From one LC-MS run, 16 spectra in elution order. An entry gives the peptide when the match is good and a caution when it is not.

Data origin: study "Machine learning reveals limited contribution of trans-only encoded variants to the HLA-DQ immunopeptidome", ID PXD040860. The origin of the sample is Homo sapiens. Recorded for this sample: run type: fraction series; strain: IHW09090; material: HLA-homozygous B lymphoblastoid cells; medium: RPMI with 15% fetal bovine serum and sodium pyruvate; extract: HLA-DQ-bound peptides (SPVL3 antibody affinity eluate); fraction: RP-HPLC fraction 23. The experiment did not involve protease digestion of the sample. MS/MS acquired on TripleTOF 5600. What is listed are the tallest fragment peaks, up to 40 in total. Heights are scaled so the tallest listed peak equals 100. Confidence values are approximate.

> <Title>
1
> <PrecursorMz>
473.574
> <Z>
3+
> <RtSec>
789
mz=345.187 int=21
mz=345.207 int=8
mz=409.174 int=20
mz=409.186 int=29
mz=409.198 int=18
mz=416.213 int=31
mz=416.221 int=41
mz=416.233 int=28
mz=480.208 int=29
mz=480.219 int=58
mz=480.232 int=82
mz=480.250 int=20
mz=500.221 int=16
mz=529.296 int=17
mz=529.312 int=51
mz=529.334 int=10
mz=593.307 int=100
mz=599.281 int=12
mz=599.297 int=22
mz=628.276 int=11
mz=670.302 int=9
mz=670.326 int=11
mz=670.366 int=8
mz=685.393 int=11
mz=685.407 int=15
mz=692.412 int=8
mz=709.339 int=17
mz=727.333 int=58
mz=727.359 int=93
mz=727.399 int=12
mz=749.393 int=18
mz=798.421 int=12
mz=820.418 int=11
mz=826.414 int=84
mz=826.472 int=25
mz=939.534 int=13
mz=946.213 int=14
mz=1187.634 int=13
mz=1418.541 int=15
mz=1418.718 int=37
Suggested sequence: GHGTFVAGVIASM(+15.99)R (prob. 99%)
Chemical formula: C61H99N19O18S
Share of listed intensity explained: 52%
Cleavages seen: 7 of 13
Organism: Homo sapiens
Residues whose order the peaks leave open: G1-F5, S12-R14
Identified fragments: 345.187 y3-CH4SO | 409.186 y3 | 416.221 y4-CH4SO | 480.219 y4 | 500.221 b5 | 593.307 y5 | 599.297 b6 | 670.326 b7 | 685.393 y7-CH4SO | 709.339 b8-H2O | 727.359 b8 | 749.393 y7 | 798.421 a9 | 820.418 y8 | 826.414 b9 | 1418.718 prec

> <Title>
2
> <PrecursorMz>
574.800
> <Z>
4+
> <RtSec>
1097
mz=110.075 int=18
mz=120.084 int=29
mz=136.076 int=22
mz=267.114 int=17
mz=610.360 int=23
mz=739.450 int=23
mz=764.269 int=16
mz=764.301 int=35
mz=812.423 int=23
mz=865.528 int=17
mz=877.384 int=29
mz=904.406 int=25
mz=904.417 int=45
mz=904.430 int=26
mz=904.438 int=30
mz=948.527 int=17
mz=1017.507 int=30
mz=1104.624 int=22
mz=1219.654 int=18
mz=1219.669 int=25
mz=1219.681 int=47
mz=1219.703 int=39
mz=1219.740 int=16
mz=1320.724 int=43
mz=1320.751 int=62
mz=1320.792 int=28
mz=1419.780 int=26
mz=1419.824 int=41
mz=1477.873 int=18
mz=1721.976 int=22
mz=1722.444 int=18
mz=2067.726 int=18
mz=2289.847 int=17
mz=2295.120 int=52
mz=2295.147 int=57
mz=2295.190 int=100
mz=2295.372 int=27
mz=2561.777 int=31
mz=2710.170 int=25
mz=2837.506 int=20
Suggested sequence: M(+15.99)DLSDWLVTPQESHKLRKP (prob. 90%)
Chemical formula: C101H162N28O31S
Share of listed intensity explained: 22%
Cleavages seen: 4 of 18
Organism: Homo sapiens
Residues whose order the peaks leave open: M1-W6, P10-P19
Identified fragments: 110.075 immonium H | 610.360 y10++ | 764.301 b6 | 877.384 b7 | 1104.624 y9-H2O | 1219.703 y10 | 1320.751 y11 | 1419.824 y12

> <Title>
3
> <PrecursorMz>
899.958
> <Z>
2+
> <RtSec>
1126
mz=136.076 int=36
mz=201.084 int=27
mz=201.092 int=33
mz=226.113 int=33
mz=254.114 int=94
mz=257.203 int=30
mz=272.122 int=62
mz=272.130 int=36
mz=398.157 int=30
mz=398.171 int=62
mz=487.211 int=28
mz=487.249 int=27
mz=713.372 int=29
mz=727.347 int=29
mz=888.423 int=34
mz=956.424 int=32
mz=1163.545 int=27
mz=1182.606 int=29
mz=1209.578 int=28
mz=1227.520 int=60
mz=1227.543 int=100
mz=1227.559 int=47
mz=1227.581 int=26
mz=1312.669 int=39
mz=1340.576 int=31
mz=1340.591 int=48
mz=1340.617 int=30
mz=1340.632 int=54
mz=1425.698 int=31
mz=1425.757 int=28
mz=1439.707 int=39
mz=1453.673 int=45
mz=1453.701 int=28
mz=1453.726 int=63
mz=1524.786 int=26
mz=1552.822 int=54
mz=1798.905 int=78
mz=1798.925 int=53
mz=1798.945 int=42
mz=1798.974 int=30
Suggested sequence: (+42.01)-ASASGAM(+15.99)AKHEQILVLD (prob. 90%)
Chemical formula: C76H127N21O27S
Share of listed intensity explained: 33%
Cleavages seen: 6 of 16
Organism: Homo sapiens
Residues whose order the peaks leave open: A1-S2, S4-A6, M7-Q12, V15-D17
Identified fragments: 201.084 b2 | 254.114 b3-H2O | 272.122 b3 | 398.171 b5-H2O | 487.211 b6 | 727.347 b14++ | 1227.543 b12 | 1312.669 y11 | 1340.632 b13 | 1425.698 a14 | 1453.701 b14

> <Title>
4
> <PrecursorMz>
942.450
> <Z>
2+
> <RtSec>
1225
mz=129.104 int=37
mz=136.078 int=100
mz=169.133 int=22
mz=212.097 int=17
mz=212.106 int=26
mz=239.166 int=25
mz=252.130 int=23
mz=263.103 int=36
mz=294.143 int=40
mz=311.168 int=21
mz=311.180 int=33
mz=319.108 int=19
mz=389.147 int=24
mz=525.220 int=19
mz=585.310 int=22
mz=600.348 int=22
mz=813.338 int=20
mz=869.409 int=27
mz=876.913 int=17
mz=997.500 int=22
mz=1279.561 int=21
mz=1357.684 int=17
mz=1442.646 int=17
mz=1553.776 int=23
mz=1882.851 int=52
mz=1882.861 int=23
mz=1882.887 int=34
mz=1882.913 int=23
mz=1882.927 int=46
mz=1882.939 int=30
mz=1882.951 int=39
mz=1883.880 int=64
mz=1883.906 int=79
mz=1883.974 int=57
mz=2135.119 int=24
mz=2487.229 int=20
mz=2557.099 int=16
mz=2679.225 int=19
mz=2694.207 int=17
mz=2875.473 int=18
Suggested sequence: NPVSEERGKVQDCFYL (prob. 90%)
Chemical formula: C82H126N22O27S
Share of listed intensity explained: 29%
Cleavages seen: 7 of 15
Organism: Homo sapiens
Residues whose order the peaks leave open: N1-P2, S4-E5, E6-G8, V10-C13, F14-Y15
Identified fragments: 136.078 immonium Y | 212.106 b2 | 294.143 b3-NH3 | 311.168 b3 | 869.409 b8 | 876.913 b15++ | 997.500 b9 | 1357.684 y11 | 1442.646 b13 | 1883.880 prec

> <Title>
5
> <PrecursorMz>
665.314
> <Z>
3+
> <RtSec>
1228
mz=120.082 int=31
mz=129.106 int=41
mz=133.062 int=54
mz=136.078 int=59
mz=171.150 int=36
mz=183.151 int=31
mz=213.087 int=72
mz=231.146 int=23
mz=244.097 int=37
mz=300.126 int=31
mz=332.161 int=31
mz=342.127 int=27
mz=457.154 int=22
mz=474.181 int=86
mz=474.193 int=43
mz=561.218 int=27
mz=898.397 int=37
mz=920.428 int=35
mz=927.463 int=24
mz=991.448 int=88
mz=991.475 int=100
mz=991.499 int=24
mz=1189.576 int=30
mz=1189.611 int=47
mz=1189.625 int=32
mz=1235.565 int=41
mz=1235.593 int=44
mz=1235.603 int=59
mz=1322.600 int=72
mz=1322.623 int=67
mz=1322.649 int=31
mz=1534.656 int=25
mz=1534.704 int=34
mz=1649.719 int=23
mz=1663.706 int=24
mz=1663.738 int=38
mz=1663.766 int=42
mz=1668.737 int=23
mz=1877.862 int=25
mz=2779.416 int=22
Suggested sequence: VVPLGEM(+15.99)RGYAPFSPDEN (prob. 90%)
Chemical formula: C88H132N22O29S
Share of listed intensity explained: 30%
Cleavages seen: 5 of 17
Organism: Homo sapiens
Residues whose order the peaks leave open: P3-A11, P12-F13, P15-E17
Identified fragments: 120.082 immonium F | 133.062 y1 | 136.078 immonium Y | 171.150 a2 | 244.097 y2-H2O | 332.161 internal-YAP | 457.154 y4-NH3 | 474.181 y4 | 561.218 y5 | 898.397 y16++ | 1189.611 b11 | 1877.862 y17-NH3

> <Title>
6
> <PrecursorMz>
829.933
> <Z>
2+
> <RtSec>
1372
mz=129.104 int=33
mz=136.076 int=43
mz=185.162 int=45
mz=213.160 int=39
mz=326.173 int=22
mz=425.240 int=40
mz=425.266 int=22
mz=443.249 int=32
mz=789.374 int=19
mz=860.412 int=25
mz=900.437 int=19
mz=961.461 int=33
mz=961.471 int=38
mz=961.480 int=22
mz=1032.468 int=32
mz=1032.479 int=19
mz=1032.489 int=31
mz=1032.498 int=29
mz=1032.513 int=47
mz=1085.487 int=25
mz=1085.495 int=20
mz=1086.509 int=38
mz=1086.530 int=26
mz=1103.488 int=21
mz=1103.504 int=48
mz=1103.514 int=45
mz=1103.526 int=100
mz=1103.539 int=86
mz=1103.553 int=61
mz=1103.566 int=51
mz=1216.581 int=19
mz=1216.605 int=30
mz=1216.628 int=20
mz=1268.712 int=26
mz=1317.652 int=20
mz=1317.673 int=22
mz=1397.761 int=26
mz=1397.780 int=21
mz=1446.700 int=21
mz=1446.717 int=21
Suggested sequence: LVETIAATAREIEEN (prob. 99%)
Chemical formula: C70H119N19O27
Share of listed intensity explained: 37%
Cleavages seen: 10 of 14
Organism: Homo sapiens
Residues whose order the peaks leave open: L1-V2, R10-I12, E14-N15
Identified fragments: 185.162 a2 | 213.160 b2 | 425.240 b4-H2O | 443.249 b4 | 789.374 y6 | 860.412 y7 | 961.461 y8 | 1032.498 y9 | 1086.509 y10-NH3 | 1103.539 y10 | 1216.628 y11 | 1268.712 b12 | 1317.673 y12 | 1397.761 b13 | 1446.700 y13

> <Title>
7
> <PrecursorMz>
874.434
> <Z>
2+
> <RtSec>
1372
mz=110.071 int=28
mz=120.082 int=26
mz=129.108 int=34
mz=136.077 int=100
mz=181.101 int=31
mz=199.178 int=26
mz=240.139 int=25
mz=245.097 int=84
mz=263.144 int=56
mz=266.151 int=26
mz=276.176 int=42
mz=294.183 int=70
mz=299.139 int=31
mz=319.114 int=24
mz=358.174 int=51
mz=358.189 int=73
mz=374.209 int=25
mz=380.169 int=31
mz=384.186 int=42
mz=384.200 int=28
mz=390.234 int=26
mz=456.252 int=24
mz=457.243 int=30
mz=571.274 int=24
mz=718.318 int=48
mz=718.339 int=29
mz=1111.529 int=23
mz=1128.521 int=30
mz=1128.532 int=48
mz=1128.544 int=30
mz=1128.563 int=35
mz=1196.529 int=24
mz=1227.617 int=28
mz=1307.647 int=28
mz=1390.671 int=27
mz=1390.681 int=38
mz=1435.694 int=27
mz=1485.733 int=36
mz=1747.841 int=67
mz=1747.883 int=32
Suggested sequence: M(+15.99)PIYVTGITNHQNPF (prob. 90%)
Chemical formula: C79H118N20O23S
Share of listed intensity explained: 43%
Cleavages seen: 5 of 14
Organism: Homo sapiens
Residues whose order the peaks leave open: M1-P2, T6-N13, P14-F15
Identified fragments: 110.071 immonium H | 120.082 immonium F | 136.077 immonium Y | 245.097 b2 | 263.144 y2 | 294.183 b3-CH4SO | 358.174 b3 | 374.209 internal-PIY | 380.169 internal-NHQ | 457.243 b4-CH4SO | 1111.529 y10-NH3 | 1128.544 y10 | 1227.617 y11 | 1390.671 y12 | 1485.733 b13

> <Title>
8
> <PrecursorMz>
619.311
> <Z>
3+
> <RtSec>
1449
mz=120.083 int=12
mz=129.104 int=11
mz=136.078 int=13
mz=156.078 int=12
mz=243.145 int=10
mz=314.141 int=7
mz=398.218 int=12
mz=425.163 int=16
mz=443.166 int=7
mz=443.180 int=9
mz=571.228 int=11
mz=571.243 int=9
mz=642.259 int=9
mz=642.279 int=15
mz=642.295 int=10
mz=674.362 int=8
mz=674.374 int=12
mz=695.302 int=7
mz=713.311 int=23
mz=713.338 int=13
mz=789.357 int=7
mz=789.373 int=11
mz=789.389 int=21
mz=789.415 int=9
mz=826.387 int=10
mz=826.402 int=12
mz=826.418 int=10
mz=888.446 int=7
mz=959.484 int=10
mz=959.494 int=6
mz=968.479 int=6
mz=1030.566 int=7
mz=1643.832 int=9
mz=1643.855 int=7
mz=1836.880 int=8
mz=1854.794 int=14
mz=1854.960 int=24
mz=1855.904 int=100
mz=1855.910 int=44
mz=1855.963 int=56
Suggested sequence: PDTEQAALAAVDYINKH (prob. 99%)
Chemical formula: C81H126N22O28
Share of listed intensity explained: 38%
Cleavages seen: 12 of 16
Organism: Bos taurus
Residues whose order the peaks leave open: P1-D2, T3-E4, Y13-I14, N15-K16
Identified fragments: 136.078 immonium Y | 156.078 y1 | 398.218 y3 | 425.163 b4-H2O | 443.180 b4 | 571.243 b5 | 642.279 b6 | 674.362 y5 | 695.302 b7-H2O | 713.311 b7 | 789.389 y6 | 826.387 b8 | 888.446 y7 | 959.494 y8 | 968.479 b10 | 1643.832 y15 | 1855.910 prec

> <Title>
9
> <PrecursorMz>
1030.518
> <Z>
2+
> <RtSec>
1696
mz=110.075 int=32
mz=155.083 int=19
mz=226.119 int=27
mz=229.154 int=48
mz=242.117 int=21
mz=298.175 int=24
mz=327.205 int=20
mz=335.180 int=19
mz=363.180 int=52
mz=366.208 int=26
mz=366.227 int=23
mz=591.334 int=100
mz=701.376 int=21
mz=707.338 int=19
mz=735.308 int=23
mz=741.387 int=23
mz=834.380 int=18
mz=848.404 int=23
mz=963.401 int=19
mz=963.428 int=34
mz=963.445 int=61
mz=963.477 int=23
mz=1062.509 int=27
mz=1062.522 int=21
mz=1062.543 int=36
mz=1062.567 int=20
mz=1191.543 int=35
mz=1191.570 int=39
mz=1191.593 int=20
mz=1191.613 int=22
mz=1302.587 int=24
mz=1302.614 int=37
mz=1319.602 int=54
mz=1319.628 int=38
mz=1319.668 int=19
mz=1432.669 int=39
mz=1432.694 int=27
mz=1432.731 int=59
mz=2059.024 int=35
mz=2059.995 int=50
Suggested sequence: WSGPLSLQEVDEQPQHPL (prob. 90%)
Chemical formula: C92H138N24O30
Share of listed intensity explained: 38%
Cleavages seen: 8 of 17
Organism: Homo sapiens
Residues whose order the peaks leave open: W1-S6, D11-Q13, P14-Q15, P17-L18
Identified fragments: 229.154 y2 | 298.175 internal-PLS | 366.208 y3 | 591.334 y5 | 741.387 b7 | 963.445 y8 | 1062.522 y9 | 1191.570 y10 | 1302.587 y11-NH3 | 1319.628 y11 | 1432.694 y12 | 2059.995 prec

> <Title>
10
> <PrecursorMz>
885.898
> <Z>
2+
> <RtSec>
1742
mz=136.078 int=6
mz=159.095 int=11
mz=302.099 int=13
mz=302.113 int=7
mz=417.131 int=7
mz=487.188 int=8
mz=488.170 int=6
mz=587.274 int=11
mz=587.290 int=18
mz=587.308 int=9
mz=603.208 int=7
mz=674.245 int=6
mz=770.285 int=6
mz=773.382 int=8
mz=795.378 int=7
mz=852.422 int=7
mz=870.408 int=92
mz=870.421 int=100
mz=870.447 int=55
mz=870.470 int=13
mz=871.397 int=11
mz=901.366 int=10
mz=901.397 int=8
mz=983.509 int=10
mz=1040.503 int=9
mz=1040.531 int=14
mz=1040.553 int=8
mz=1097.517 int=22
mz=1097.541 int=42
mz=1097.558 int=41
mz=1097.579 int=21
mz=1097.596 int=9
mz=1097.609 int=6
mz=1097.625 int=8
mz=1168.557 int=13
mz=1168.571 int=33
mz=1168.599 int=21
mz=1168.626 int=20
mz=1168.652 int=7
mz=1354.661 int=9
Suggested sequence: DGEDWAGGLPWGGRSPGG (prob. 99%)
Chemical formula: C77H107N23O26
Share of listed intensity explained: 39%
Cleavages seen: 9 of 17
Organism: Homo sapiens
Residues whose order the peaks leave open: D1-E3, G12-G18
Identified fragments: 302.099 b3 | 417.131 b4 | 587.290 y7 | 603.208 b5 | 674.245 b6 | 770.285 b8-H2O | 773.382 y8 | 852.422 y9-H2O | 870.421 y9 | 901.366 b9 | 983.509 y10 | 1040.531 y11 | 1097.541 y12 | 1168.599 y13 | 1354.661 y14

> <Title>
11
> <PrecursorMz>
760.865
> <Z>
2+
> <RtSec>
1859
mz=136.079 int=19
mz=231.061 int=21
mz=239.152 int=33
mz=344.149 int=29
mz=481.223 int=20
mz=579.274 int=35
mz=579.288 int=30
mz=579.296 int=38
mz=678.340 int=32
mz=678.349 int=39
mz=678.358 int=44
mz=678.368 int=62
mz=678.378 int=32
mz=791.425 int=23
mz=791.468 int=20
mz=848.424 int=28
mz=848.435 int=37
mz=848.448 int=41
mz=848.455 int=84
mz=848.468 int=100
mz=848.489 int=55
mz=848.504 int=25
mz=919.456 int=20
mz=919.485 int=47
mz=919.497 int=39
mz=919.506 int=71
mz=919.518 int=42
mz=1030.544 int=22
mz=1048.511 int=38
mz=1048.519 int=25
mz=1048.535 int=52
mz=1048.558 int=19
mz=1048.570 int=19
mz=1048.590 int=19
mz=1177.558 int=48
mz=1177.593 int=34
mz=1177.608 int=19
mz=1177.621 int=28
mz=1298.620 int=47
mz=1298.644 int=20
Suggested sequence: DDIEEAGIVAREFG (prob. 99%)
Chemical formula: C65H101N17O25
Share of listed intensity explained: 29%
Cleavages seen: 8 of 13
Organism: Homo sapiens
Residues whose order the peaks leave open: G7-I8, A10-E12, F13-G14
Identified fragments: 231.061 b2 | 344.149 b3 | 579.288 y5 | 678.358 y6 | 848.468 y8 | 919.497 y9 | 1030.544 y10-H2O | 1048.535 y10 | 1177.593 y11 | 1298.620 b12

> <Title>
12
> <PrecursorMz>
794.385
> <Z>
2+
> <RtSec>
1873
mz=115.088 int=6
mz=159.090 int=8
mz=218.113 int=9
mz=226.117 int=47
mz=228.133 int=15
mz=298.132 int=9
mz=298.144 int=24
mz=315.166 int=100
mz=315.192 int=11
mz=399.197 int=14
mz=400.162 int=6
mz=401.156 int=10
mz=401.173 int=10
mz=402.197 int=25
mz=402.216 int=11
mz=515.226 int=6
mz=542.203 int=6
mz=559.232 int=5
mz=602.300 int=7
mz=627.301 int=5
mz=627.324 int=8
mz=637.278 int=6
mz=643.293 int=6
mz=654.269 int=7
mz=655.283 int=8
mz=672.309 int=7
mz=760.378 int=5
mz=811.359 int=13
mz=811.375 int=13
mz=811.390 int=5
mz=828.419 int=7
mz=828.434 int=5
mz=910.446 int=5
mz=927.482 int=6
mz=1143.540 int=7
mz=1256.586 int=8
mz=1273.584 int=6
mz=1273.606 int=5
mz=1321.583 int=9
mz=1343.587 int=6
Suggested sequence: GNSWNLGVVQMSPQA (prob. 99%)
Chemical formula: C68H106N20O22S
Share of listed intensity explained: 65%
Cleavages seen: 7 of 14
Organism: Homo sapiens
Residues whose order the peaks leave open: G1-N5, G7-V8, Q10-M11, Q14-A15
Identified fragments: 159.090 immonium W | 218.113 y2 | 226.117 internal-PQ | 228.133 internal-NL | 298.144 y3-NH3 | 315.166 y3 | 402.197 y4 | 515.226 y5-H2O | 542.203 b5-NH3 | 559.232 b5 | 643.293 y6-H2O | 655.283 b6-NH3 | 672.309 b6 | 760.378 y7 | 811.375 b8-NH3 | 910.446 b9-NH3 | 927.482 b9 | 1256.586 b12-NH3 | 1273.606 b12

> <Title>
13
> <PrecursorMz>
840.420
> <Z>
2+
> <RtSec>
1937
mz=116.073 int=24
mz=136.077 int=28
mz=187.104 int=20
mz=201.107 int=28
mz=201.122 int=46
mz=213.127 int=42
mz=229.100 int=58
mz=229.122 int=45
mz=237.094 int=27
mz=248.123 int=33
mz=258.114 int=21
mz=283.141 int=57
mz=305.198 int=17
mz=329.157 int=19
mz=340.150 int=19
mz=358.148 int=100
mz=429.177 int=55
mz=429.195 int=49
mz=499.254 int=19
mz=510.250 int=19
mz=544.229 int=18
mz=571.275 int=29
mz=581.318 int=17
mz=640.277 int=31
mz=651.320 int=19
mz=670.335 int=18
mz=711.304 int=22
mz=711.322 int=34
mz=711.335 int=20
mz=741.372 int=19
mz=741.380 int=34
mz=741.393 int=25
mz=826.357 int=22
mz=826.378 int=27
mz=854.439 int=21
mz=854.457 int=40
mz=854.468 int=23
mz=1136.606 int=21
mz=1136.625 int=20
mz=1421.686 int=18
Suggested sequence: EIGLDAAALPGQPMEAP (prob. 90%)
Chemical formula: C73H118N18O25S
Share of listed intensity explained: 30%
Cleavages seen: 5 of 16
Organism: Homo sapiens
Residues whose order the peaks leave open: E1-A7, P10-Q12, P13-E15, A16-P17
Identified fragments: 187.104 y2 | 283.141 internal-PGQ | 429.177 y4-H2O | 510.250 b5-H2O | 640.277 internal-PGQPME | 670.335 b7 | 711.322 y7-H2O | 741.380 b8 | 826.378 y8 | 854.457 b9 | 1136.606 b12

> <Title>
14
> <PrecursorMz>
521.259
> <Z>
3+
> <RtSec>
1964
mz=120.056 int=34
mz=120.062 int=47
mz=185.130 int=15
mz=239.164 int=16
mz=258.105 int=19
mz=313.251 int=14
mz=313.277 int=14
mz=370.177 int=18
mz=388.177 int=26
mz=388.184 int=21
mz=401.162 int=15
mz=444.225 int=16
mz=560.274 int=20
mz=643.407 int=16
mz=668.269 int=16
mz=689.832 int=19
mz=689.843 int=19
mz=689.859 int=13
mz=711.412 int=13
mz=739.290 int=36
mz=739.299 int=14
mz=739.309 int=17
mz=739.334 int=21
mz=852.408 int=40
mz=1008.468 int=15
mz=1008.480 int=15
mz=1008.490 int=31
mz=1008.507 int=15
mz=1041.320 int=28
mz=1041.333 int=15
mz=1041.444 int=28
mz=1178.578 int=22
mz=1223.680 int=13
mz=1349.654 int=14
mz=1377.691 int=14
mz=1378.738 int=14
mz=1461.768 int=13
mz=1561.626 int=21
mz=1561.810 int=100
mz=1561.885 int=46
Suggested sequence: SPIDFVVTDTVPGSQ (prob. 60%)
Identified fragments: 370.177 y4-H2O | 388.184 y4 | 560.274 b5 | 1377.691 y13

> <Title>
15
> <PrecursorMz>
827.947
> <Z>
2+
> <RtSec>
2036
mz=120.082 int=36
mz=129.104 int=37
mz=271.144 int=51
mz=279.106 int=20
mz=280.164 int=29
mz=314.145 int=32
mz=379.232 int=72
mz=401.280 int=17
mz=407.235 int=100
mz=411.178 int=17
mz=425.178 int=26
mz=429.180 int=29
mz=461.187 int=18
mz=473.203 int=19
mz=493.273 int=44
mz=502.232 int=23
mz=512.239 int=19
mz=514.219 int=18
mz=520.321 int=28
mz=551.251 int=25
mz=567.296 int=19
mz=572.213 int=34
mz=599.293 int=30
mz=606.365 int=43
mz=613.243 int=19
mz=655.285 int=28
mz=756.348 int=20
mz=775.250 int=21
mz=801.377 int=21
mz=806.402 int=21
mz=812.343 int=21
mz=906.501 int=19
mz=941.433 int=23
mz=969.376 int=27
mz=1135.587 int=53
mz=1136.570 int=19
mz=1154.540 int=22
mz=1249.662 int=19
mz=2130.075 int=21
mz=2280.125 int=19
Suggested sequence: (-17.03)-QPVVIDNGSGVIKAGFA (prob. 90%)
Chemical formula: C75H119N19O23
Share of listed intensity explained: 32%
Cleavages seen: 6 of 16
Residues whose order the peaks leave open: Q1-V4, D6-N7, S9-V11, K13-A17
Identified fragments: 120.082 immonium F | 280.164 a3 | 407.235 b4 | 493.273 y5 | 520.321 b5 | 606.365 y6 | 806.402 b8 | 906.501 y10 | 1135.587 y12

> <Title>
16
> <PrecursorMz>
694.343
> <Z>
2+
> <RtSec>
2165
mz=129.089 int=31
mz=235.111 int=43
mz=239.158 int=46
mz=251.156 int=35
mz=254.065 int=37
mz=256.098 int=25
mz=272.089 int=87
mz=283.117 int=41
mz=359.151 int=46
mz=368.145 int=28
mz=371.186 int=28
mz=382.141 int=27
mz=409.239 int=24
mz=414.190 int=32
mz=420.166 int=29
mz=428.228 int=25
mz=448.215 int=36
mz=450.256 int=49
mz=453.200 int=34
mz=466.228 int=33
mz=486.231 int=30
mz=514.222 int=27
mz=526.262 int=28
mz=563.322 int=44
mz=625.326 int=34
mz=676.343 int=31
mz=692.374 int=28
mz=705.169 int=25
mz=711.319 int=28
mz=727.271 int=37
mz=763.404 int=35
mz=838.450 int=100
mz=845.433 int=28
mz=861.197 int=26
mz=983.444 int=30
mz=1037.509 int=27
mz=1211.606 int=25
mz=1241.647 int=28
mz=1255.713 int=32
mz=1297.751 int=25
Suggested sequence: DSSFLGGVVHLEAG (prob. 60%)
Identified fragments: 272.089 b3-H2O | 371.186 y4-H2O | 526.262 y5 | 625.326 y6 | 763.404 y8-H2O | 838.450 y9